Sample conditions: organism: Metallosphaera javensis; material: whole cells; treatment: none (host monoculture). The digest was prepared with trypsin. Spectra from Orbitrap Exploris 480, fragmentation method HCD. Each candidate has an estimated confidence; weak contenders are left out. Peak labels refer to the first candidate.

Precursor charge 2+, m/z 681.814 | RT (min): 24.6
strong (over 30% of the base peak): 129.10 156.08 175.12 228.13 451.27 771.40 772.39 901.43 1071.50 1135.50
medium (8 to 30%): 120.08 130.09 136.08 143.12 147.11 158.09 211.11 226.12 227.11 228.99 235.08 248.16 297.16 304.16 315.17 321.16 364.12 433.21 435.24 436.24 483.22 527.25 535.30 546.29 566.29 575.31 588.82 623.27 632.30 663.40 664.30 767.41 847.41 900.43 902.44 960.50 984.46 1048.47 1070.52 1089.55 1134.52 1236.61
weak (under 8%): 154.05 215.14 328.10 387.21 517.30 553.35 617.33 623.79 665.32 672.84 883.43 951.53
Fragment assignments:
* 175.12 = y1
* 304.16 = y2
* 433.21 = y3
* 546.29 = y4
* 772.39 = y6
* 901.43 = y7
* 1048.47 = y8
* 1135.50 = y9
* 228.13 = b2
* 315.17 = b3
* 158.09 = y1-NH3
* 883.43 = y7-H2O
* 1071.50 = y9-CH4SO
* 623.27 = y10-H2O++
* 211.11 = b2-NH3
* 297.16 = b3-H2O
* 527.25 = b5-CH4SO
* 364.12 = internal SM[+15.9949]E
Interpretation: VQSM[+15.9949]EPEIQ[+0.9840]ER
Conf.: 99%
Lower-ranked matches: nothing close
Modified residues: oxidation on M4 and deamidation on Q9 | Elemental formula: C55H91N15O23S | Calculated mass: 1361.6133 Da | Bond coverage: 8 of 10 | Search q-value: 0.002 | Order not fixed by the main ion series: V1-Q2, P6-E7